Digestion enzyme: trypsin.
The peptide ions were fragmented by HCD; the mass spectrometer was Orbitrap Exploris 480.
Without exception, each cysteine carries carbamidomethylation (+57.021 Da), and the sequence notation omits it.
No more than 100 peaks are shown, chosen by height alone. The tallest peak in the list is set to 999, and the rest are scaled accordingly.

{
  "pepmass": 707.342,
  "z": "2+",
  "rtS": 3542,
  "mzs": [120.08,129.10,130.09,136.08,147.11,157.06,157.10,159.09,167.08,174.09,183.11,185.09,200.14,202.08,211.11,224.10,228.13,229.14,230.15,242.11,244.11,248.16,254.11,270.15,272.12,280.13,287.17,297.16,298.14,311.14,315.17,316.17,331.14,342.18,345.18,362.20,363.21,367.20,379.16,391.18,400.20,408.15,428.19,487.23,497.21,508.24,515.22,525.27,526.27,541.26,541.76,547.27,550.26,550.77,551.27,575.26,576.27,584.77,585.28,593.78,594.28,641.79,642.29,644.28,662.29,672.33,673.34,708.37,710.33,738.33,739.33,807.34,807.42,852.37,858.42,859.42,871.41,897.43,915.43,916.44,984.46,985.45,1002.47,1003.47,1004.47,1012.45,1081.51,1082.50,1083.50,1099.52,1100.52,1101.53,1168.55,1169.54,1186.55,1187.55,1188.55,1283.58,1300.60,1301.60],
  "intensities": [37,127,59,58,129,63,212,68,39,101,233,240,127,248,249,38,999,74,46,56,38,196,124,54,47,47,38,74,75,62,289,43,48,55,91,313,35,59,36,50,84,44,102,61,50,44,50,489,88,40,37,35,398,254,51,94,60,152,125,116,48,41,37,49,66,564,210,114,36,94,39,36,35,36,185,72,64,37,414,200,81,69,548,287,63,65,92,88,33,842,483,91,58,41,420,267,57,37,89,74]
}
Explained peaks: 147.11 is y1; 248.16 is y2; 362.20 is y3; 525.27 is y4; 672.33 is y5; 858.42 is y6; 915.43 is y7; 1002.47 is y8; 1099.52 is y9; 550.26 is y9++; 1186.55 is y10; 593.78 is y10++; 1300.60 is y11; 228.13 is b2; 315.17 is b3; 129.10 is y1-H2O; 130.09 is y1-NH3; 230.15 is y2-H2O; 345.18 is y3-NH3; 508.24 is y4-NH3; 897.43 is y7-H2O; 984.46 is y8-H2O; 985.45 is y8-NH3; 1081.51 is y9-H2O; 541.26 is y9-H2O++; 1168.55 is y10-H2O; 1169.54 is y10-NH3; 584.77 is y10-H2O++; 1283.58 is y11-NH3; 641.79 is y11-H2O++; 211.11 is b2-NH3; 297.16 is b3-H2O; 298.14 is b3-NH3; 871.41 is b8-H2O; 200.14 is a2; 287.17 is a3; 157.10 is int. SP-CO; 167.08 is int. SP-H2O; 174.09 is int. NS-CO; 185.09 is int. SP; 202.08 is int. NS; 224.10 is int. PSG-H2O; 242.11 is int. PSG; 244.11 is int. GW; 254.11 is int. SPS-H2O; 272.12 is int. SPS; 311.14 is int. FY; 331.14 is int. SGW; 379.16 is int. YNT; 391.18 is int. GWF; 428.19 is int. PSGW; 497.21 is int. WFY; 575.26 is int. PSGWF; 738.33 is int. PSGWFY; 120.08 is immonium F; 136.08 is immonium Y; 159.09 is immonium W; 229.14 is b2 isotope; 316.17 is b3 isotope; 363.21 is y3 isotope; 526.27 is y4 isotope; 541.76 is y9-H2O++ isotope; 550.77 is y9++ isotope; 551.27 is y9++ 2nd isotope; 576.27 is int. PSGWF isotope; 585.28 is y10-H2O++ isotope; 594.28 is y10++ isotope; 642.29 is y11-H2O++ isotope; 673.34 is y5 isotope; 739.33 is int. PSGWFY isotope; 859.42 is y6 isotope; 916.44 is y7 isotope; 1003.47 is y8 isotope; 1004.47 is y8 2nd isotope; 1100.52 is y9 isotope; 1101.53 is y9 2nd isotope; 1187.55 is y10 isotope; 1188.55 is y10 2nd isotope; 1301.60 is y11 isotope
First choice: INSPSGWFYNTK
Match probability: 0.99
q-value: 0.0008
Measured neutral mass: 1412.669 Da